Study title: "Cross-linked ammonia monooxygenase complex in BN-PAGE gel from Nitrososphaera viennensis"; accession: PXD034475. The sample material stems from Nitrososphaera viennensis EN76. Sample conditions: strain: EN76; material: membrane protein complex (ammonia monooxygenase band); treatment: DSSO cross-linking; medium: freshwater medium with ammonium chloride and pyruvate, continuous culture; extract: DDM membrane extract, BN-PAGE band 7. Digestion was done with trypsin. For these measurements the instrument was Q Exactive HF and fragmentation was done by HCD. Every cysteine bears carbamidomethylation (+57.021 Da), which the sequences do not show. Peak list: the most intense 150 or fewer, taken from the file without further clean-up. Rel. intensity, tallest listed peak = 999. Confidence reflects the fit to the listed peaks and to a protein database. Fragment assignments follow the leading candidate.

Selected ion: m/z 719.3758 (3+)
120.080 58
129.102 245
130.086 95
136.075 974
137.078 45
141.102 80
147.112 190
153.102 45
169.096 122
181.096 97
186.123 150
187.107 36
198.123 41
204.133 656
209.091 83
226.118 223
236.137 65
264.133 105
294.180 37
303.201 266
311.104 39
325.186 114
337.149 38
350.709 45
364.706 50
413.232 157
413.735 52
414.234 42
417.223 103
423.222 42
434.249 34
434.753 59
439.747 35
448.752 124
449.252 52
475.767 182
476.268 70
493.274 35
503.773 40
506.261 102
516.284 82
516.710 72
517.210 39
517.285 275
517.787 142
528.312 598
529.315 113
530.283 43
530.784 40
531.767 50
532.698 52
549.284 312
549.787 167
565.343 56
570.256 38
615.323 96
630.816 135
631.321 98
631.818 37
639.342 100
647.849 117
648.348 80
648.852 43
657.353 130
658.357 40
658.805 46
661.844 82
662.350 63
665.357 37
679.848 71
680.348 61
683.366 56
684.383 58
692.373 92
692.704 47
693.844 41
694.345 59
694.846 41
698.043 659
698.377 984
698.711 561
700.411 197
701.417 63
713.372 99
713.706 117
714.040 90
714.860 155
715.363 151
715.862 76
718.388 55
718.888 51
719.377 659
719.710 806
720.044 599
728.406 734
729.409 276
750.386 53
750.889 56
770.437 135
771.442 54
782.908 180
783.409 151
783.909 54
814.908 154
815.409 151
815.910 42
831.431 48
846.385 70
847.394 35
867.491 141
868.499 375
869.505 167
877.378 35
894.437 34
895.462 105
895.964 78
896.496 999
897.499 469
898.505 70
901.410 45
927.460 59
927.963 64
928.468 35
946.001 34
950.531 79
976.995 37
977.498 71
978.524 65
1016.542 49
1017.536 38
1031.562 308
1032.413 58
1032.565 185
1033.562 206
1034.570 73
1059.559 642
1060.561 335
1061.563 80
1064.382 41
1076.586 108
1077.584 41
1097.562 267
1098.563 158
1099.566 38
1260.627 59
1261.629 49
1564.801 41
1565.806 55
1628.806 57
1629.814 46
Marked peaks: y1-H2O = 129.102, y1-NH3 = 130.086, imm(Y) = 136.075, imm(Y) isotope = 137.078, PA-CO internal = 141.102, y1 = 147.112, T[Dehydrated]P-CO internal = 153.102, PA internal = 169.096, T[Dehydrated]P internal = 181.096, y2-H2O = 186.123, y2-NH3 = 187.107, PQ-CO internal = 198.123, y2 = 204.133, PQ internal = 226.118, T[Dehydrated]PI internal = 294.180, y3 = 303.201, YM[Oxidation] internal = 311.104, PQV internal = 325.186, b6^2+ = 364.706, b7^2+ = 413.232, b7^2+ isotope = 413.735, b7^2+ 2nd isotope = 414.234, b3 = 417.223, T[Dehydrated]PIE internal = 423.222, y8^2+ = 434.249, b8-H2O^2+ = 439.747, b8^2+ = 448.752, b8^2+ isotope = 449.252, y9^2+ = 475.767, y9^2+ isotope = 476.268, y10-CH4SO^2+ = 517.285, y10-CH4SO^2+ isotope = 517.787, y5 = 528.312, y5 isotope = 529.315, b9^2+ = 530.283, b9^2+ isotope = 530.784, y10^2+ = 549.284, y10^2+ isotope = 549.787, PRPTL internal = 565.343, b5 = 615.323, y11^2+ = 630.816, y11^2+ isotope = 631.321, y11^2+ 2nd isotope = 631.818, y6-H2O = 639.342, y6 = 657.353, y6 isotope = 658.357, b12^2+ = 693.844, b12^2+ isotope = 694.345, b12^2+ 2nd isotope = 694.846, parent-CH4SO^3+ = 698.043, parent-CH4SO^3+ isotope = 698.377, parent-CH4SO^3+ 2nd isotope = 698.711, a6 = 700.411, a6 isotope = 701.417, parent-H2O^3+ = 713.372, parent-H2O^3+ isotope = 713.706, parent-H2O^3+ 2nd isotope = 714.040, y13^2+ = 714.860, y13^2+ isotope = 715.363, y13^2+ 2nd isotope = 715.862, parent^3+ = 719.377, parent^3+ isotope = 719.710, parent^3+ 2nd isotope = 720.044, b6 = 728.406, b6 isotope = 729.409, b13^2+ = 750.386, b13^2+ isotope = 750.889, y7 = 770.437, y7 isotope = 771.442, b14^2+ = 814.908, b14^2+ isotope = 815.409, b14^2+ 2nd isotope = 815.910, y8 = 867.491, a8 = 868.499, a8 isotope = 869.505, b8 = 896.496, b8 isotope = 897.499, b8 2nd isotope = 898.505, b16^2+ = 927.460, b16^2+ isotope = 927.963, b16^2+ 2nd isotope = 928.468, y9 = 950.531, b17^2+ = 976.995, b17^2+ isotope = 977.498, a9 = 1031.562, a9 isotope = 1032.565, y10-CH4SO = 1033.562, y10-CH4SO isotope = 1034.570, b9 = 1059.559, b9 isotope = 1060.561, b9 2nd isotope = 1061.563, y10 = 1097.562, y10 isotope = 1098.563, y10 2nd isotope = 1099.566, y11 = 1260.627, y11 isotope = 1261.629, b14-CH4SO = 1564.801, b14-CH4SO isotope = 1565.806, b14 = 1628.806, b14 isotope = 1629.814
Peptide: YPRPTLPAYM[Oxidation]T[Dehydrated]PIEPQVGK
ID confidence: probable
Mods: oxidation on M10 and dehydration on T11 | Formula: C100H154N24O27S | Calculated monoisotopic mass: 2155.1136 Da | Matched intensity: 86% | Bonds covered: 14 of 18 | Source protein: Ammonia-monooxygenase subunit A (amoA, F4N9Y5) | Residues: 156-174 | Protein's organism: Nitrososphaera viennensis | Order taken from the database: Y1-R3, P4-T5, P15-Q16